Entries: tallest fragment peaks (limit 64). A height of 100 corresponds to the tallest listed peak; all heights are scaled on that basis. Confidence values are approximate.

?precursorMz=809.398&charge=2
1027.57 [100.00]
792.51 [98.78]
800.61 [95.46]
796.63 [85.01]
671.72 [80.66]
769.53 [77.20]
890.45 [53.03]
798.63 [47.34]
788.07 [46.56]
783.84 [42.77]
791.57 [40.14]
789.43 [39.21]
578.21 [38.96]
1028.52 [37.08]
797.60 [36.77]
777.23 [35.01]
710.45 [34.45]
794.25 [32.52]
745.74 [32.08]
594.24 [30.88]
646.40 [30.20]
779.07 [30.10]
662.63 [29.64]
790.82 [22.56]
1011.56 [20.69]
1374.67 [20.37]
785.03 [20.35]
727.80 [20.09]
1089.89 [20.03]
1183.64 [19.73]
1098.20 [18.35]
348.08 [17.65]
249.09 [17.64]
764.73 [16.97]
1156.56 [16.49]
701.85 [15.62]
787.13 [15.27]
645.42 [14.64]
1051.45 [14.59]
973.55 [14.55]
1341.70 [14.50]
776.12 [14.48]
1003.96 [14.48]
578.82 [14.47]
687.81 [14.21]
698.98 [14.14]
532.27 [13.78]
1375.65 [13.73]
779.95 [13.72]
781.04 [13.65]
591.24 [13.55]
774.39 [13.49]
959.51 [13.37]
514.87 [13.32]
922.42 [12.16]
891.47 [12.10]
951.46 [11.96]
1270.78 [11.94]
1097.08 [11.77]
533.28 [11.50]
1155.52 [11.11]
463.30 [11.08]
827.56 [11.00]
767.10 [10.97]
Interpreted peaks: 249.09 = a2 | 348.08 = b3 | 463.30 = b4 | 532.27 = y5 | 578.21 = y10^2+ | 591.24 = b5 | 645.42 = y6 | 671.72 = y12^2+ | 710.45 = b6-H2O | 800.61 = parent-H2O^2+ | 890.45 = y8 | 891.47 = y8 iso1 | 973.55 = b8 | 1027.57 = y9 | 1028.52 = y9 iso1 | 1155.52 = y10 | 1183.64 = b11-NH3 | 1270.78 = y11 | 1341.70 = y12 | 1374.67 = b12 | 1375.65 = b12 iso1
Candidates:
#1 YIADKHNMLGGC[Propionamide]PK - 70%
#2 something else - 30%

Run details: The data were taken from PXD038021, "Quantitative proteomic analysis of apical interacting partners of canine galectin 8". Sample source (organism): Canis lupus familiaris. Sample conditions: treatment: GST-galectin 8 pull-down; extract: apical biotinylation and two-step affinity purification. Protease for the digest: trypsin. Fragmentation: CID; instrument: LTQ Orbitrap Elite. Low-resolution MS/MS; allow 0.5 m/z on fragment masses.